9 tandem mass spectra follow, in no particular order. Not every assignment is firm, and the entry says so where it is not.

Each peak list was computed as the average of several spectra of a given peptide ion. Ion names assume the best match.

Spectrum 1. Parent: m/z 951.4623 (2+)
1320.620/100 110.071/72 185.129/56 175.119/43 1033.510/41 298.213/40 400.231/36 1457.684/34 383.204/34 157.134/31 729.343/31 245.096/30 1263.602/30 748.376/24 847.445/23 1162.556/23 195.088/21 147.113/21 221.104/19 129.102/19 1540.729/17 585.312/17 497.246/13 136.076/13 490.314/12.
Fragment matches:
175.119 → y1 +R
400.231 → y3 +PQ
585.312 → y5 +AN
748.376 → y6 +Y
847.445 → y7 +V
1033.510 → y9 +GE
1162.556 → y10 +E
1263.602 → y11 +T
1320.620 → y12 +G
1457.684 → y13 +H
729.343 → y13++
185.129 → b2 +AL
298.213 → b3 +L
383.204 → y3-NH3
497.246 → y4-NH3
1540.729 → y14-CH4SO
157.134 → a2
195.088 → internal HG
110.071 → imm(H)
136.076 → imm(Y)
Top candidate: ALLM[+15.9949]HGTEGEVYANPQR (prob. 99%)

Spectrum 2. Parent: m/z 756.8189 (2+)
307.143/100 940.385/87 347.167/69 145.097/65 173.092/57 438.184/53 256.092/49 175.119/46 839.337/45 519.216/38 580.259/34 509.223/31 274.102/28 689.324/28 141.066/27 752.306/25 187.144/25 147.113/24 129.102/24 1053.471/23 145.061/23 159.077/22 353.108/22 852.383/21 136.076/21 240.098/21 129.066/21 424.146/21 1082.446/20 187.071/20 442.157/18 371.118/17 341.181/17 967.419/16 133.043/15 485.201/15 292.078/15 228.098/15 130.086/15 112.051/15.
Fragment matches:
147.113 → y1 +K
307.143 → y2 +C[+57.0215]
438.184 → y3 +M
509.223 → y4 +A
580.259 → y5 +A
752.306 → y7 +GD
839.337 → y8 +S
940.385 → y9 +T
1053.471 → y10 +I
187.071 → b2 +AD
129.102 → y1-H2O
130.086 → y1-NH3
442.157 → b5-H2O
159.077 → a2
274.102 → a3
145.061 → internal SG
292.078 → internal MC[+57.0215]
133.043 → imm(C(cam))
Top candidate: ADN[+0.9840]GTITSGDAAMC[+57.0215]K (prob. 99%)

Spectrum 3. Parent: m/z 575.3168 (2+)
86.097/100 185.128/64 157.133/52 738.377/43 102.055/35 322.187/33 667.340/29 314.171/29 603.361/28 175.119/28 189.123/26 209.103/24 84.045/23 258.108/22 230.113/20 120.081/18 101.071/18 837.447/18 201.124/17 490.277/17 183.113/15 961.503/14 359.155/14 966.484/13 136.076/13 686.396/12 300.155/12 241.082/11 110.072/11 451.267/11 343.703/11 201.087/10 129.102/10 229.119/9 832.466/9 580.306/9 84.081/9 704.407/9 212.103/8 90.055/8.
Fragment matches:
90.055 → y1 +A
189.123 → y2 +V
209.103 → b2 +AH
322.187 → b3 +L
490.277 → b5 +PA
603.361 → b6 +L
704.407 → b7 +T
832.466 → b8 +Q
961.503 → b9 +E
300.155 → y3-H2O
686.396 → b7-H2O
343.703 → b7-H2O++
359.155 → internal TQE
84.045 → imm(E-H2O)
86.097 → imm(L/I)
101.071 → imm(Q)
102.055 → imm(E)
110.072 → imm(H)
Top candidate: AHLPALTQEVA (prob. 99%)

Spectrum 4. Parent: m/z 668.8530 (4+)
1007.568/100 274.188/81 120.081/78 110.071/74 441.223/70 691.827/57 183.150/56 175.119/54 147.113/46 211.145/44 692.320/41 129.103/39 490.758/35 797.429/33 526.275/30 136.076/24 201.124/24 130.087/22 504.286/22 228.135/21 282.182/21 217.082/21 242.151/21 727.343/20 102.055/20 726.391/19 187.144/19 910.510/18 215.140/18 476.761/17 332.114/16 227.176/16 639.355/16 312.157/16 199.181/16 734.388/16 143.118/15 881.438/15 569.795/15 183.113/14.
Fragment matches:
175.119 → y1 +R
274.188 → y2 +V
639.355 → y5 +HLD
726.391 → y6 +S
797.429 → y7 +A
910.510 → y8 +L
1007.568 → y9 +P
504.286 → y9++
881.438 → b8
441.223 → b8++
490.758 → b9++ +V
526.275 → b10++ +A
569.795 → b11++ +S
691.827 → b13++ +ED
727.343 → b14++ +A
183.150 → internal PL-CO
211.145 → internal PL
217.082 → internal SE
282.182 → internal PLA
332.114 → internal SED
102.055 → imm(E)
110.071 → imm(H)
692.320 → b13++ iso1
Top candidate: AALHHHVDVASEDALVPLASHLDVR (prob. 99%)

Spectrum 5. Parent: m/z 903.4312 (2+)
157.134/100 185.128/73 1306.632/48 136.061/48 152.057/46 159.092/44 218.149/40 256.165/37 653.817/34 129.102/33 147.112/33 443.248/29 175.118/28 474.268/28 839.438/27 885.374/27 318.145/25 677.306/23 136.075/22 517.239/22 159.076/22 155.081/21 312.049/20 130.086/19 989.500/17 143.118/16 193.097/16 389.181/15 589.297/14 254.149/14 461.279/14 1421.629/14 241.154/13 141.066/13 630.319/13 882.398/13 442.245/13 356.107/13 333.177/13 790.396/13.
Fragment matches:
147.112 → y1 +K
218.149 → y2 +A
333.177 → y3 +D
677.306 → y6 +NTE
790.396 → y7 +I
989.500 → y9 +AQ
1306.632 → y12 +PGY
653.817 → y12++
185.128 → b2 +AL
256.165 → b3 +A
129.102 → y1-H2O
130.086 → y1-NH3
157.134 → a2
155.081 → internal PG
318.145 → internal PGY
389.181 → internal PGYA
517.239 → internal PGYAQ
630.319 → internal PGYAQI
136.075 → imm(Y)
Top candidate: ALADEPGYAQINTEDAK (prob. 99%)

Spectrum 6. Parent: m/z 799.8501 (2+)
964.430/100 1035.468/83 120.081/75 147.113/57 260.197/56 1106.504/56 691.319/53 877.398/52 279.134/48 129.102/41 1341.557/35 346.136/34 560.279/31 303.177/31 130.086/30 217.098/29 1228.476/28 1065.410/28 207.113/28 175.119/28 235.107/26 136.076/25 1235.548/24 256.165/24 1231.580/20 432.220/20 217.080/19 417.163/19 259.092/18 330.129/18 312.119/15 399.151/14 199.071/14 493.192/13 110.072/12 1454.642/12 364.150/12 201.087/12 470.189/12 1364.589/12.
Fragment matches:
175.119 → y1 +R
303.177 → y2 +Q
432.220 → y3 +E
560.279 → y4 +Q
691.319 → y5 +M
877.398 → y6 +W
964.430 → y7 +S
1035.468 → y8 +A
1106.504 → y9 +A
1235.548 → y10 +E
1364.589 → y11 +E
235.107 → b2 +FS
364.150 → b3 +E
493.192 → b4 +E
217.098 → b2-H2O
346.136 → b3-H2O
207.113 → a2
199.071 → internal SE-H2O
201.087 → internal EA
217.080 → internal SE
259.092 → internal EE
312.119 → internal EEA-H2O
330.129 → internal EEA
417.163 → internal SEEA
120.081 → imm(F)
Top candidate: FSEEAASWMQEQR (prob. 90%)

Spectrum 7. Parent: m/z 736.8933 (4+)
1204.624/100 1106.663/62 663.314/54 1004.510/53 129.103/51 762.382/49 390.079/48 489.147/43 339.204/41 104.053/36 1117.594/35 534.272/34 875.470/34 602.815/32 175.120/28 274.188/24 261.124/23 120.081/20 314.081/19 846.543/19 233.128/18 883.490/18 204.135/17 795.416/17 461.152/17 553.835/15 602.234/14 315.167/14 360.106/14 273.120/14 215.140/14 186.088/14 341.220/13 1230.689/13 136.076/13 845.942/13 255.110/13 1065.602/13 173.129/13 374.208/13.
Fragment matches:
204.135 → y2 +GK
1204.624 → y10
602.815 → y10++
795.416 → y14++
845.942 → y15++ +T
315.167 → b4
129.103 → y1-H2O
120.081 → imm(F)
Top candidate: AGVSN[+0.9840]LLDILSAVTGQSIPELEKQFEGK (prob. 60%)

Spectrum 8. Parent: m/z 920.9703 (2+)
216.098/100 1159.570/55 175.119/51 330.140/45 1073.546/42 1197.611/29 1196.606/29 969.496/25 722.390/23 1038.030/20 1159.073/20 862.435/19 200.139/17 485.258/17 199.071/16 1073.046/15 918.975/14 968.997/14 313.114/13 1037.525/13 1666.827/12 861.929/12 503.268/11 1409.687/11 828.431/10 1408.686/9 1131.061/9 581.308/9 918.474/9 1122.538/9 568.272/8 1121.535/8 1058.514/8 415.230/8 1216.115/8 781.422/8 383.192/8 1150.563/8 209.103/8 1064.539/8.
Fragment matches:
175.119 → y1 +R
503.268 → y4 +RGD
722.390 → y13++
828.431 → y15++ +PD
568.272 → b6
1666.827 → b16
330.140 → y3-NH3
485.258 → y4-H2O
1058.514 → y9-NH3
383.192 → internal PDAV
Top candidate: ANPDAVVVAIIC[+57.0215]DRGDR (prob. 90%)

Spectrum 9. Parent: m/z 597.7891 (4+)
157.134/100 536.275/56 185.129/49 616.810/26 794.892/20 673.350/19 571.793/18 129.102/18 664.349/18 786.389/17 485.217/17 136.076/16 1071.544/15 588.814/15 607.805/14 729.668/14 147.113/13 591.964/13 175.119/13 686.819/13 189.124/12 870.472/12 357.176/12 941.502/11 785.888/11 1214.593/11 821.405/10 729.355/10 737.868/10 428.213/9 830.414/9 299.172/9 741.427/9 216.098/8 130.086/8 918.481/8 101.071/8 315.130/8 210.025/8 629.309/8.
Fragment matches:
175.119 → y1 +R
1071.544 → y9
536.275 → y9++
571.793 → y10++ +A
629.309 → y11++ +D
686.819 → y12++ +D
185.129 → b2 +AI
157.134 → a2
315.130 → internal NEA
428.213 → internal NEAL
101.071 → imm(Q)
Top candidate: AIQKELGEM[+15.9949]DDAPDENEALKR (prob. 90%)

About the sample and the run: The specimen is from Escherichia coli. Fragmentation method: HCD.